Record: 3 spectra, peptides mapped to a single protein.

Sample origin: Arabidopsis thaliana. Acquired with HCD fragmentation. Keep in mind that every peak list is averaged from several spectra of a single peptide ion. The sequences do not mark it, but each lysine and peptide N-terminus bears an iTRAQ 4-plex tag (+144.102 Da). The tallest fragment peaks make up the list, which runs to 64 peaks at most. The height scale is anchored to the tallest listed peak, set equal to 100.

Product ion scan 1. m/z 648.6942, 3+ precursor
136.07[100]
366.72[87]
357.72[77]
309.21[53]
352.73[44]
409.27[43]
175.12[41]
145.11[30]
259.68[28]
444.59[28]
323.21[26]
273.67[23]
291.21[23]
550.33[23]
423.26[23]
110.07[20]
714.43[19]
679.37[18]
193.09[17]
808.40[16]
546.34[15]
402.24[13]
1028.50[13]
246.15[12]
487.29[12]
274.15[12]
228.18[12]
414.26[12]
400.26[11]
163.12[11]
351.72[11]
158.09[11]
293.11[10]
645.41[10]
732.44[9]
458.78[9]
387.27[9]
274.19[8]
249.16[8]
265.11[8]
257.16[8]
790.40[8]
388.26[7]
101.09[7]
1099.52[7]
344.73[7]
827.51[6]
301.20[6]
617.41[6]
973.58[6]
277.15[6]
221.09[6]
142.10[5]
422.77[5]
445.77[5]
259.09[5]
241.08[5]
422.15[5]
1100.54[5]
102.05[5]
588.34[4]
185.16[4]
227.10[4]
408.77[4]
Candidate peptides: {"EKVSLAGYEEYIVR": "firm, 99%"}
Peak assignments:
- 102.05: imm E
- 136.07: imm Y
- 145.11: tag ion
- 158.09: y(1)-NH3+
- 175.12: y(1)+
- 193.09: int(GY-CO)
- 221.09: int(GY)
- 241.08: int(EE-H2O)
- 246.15: a(1)+
- 249.16: int(YI-CO)
- 257.16: y(2)-NH3+
- 259.09: int(EE)
- 265.11: int(YE-CO)
- 273.67: b(2)++
- 274.15: b(1)+
- 274.19: y(2)+
- 277.15: int(YI)
- 293.11: int(YE)
- 323.21: b(3)++
- 357.72: b(4)-H2O++
- 366.72: b(4)++
- 387.27: y(3)+
- 414.26: b(5)-H2O++
- 422.15: int(YEE)
- 423.26: b(5)++
- 458.78: b(6)++
- 487.29: b(7)++
- 546.34: b(2)+
- 550.33: y(4)+
- 617.41: a(3)+
- 645.41: b(3)+
- 679.37: y(5)+
- 714.43: b(4)-H2O+
- 732.44: b(4)+
- 790.40: y(6)-H2O+
- 808.40: y(6)+
- 827.51: b(5)-H2O+
- 973.58: b(7)+
- 1028.50: y(8)+
- 1099.52: y(9)+
- 1100.54: y(9)+ 13C

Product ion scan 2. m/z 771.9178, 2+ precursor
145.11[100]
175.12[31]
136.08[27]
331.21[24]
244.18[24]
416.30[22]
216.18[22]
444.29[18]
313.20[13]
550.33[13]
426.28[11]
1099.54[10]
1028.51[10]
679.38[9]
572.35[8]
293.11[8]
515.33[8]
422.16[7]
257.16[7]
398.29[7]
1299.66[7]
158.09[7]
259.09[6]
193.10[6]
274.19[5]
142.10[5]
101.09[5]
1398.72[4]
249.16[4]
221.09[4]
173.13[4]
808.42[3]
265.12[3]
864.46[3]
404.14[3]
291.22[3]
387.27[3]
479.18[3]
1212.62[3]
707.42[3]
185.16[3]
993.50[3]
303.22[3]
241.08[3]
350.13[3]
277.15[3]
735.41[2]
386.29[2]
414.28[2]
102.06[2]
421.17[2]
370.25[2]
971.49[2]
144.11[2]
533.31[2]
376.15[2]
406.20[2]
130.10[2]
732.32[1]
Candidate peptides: {"VSLAGYEEYIVR": "firm, 99%"}
Peak assignments:
- 102.06: imm E
- 136.08: imm Y
- 145.11: tag ion
- 158.09: y(1)-NH3+
- 175.12: y(1)+
- 193.10: int(GY-CO)
- 216.18: a(1)+
- 221.09: int(GY)
- 241.08: int(EE-H2O)
- 244.18: b(1)+
- 249.16: int(YI-CO)
- 257.16: y(2)-NH3+
- 259.09: int(EE)
- 265.12: int(YE-CO)
- 274.19: y(2)+
- 277.15: int(YI)
- 293.11: int(YE)
- 303.22: a(2)+
- 313.20: b(2)-H2O+
- 331.21: b(2)+
- 350.13: int(GYE)
- 370.25: y(3)-NH3+
- 387.27: y(3)+
- 404.14: int(YEE-H2O)
- 406.20: int(EYI)
- 416.30: a(3)+
- 421.17: int(AGYE)
- 422.16: int(YEE)
- 426.28: b(3)-H2O+
- 444.29: b(3)+
- 479.18: int(GYEE)
- 515.33: b(4)+
- 533.31: y(4)-NH3+
- 550.33: y(4)+
- 572.35: b(5)+
- 679.38: y(5)+
- 707.42: a(6)+
- 735.41: b(6)+
- 808.42: y(6)+
- 864.46: b(7)+
- 971.49: y(7)+
- 993.50: b(8)+
- 1028.51: y(8)+
- 1099.54: y(9)+
- 1212.62: y(10)+
- 1299.66: y(11)+

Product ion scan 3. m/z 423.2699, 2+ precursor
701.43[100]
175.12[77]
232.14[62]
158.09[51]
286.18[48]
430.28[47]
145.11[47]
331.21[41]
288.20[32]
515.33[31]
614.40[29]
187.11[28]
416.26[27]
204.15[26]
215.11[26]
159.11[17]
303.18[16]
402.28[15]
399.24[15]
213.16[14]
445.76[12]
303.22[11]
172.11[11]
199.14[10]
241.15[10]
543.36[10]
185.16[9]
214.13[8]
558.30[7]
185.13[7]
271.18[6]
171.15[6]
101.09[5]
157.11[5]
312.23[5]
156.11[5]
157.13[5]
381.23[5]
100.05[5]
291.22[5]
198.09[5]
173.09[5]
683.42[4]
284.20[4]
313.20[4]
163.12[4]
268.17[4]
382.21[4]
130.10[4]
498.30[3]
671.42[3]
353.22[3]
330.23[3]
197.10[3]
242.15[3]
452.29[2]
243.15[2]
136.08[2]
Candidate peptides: {"SVVLAGR": "firm, 99%"}
Peak assignments:
- 145.11: tag ion
- 157.11: y(1)-H2O+
- 157.13: int(LA-CO)
- 158.09: y(1)-NH3+
- 171.15: int(VV-CO)
- 175.12: y(1)+
- 185.13: int(LA)
- 185.16: int(VL-CO)
- 199.14: int(VV)
- 204.15: a(1)+
- 213.16: int(VL)
- 214.13: y(2)-H2O+
- 215.11: y(2)-NH3+
- 232.14: b(1)+
- 242.15: int(LAG)
- 284.20: int(VLA)
- 303.18: y(3)+
- 303.22: a(2)+
- 312.23: int(VVL)
- 313.20: b(2)-H2O+
- 331.21: b(2)+
- 399.24: y(4)-NH3+
- 402.28: a(3)+
- 416.26: y(4)+
- 430.28: b(3)+
- 498.30: y(5)-NH3+
- 515.33: y(5)+
- 543.36: b(4)+
- 614.40: b(5)+
- 671.42: b(6)+

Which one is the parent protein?
Ketol-acid reductoisomerase, chloroplastic (At3g58610, Q05758).

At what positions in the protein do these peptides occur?
EKVSLAGYEEYIVR (90-103), VSLAGYEEYIVR (92-103), SVVLAGR (408-414).

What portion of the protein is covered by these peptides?
The covered part amounts to 21 of 591 residues (4%).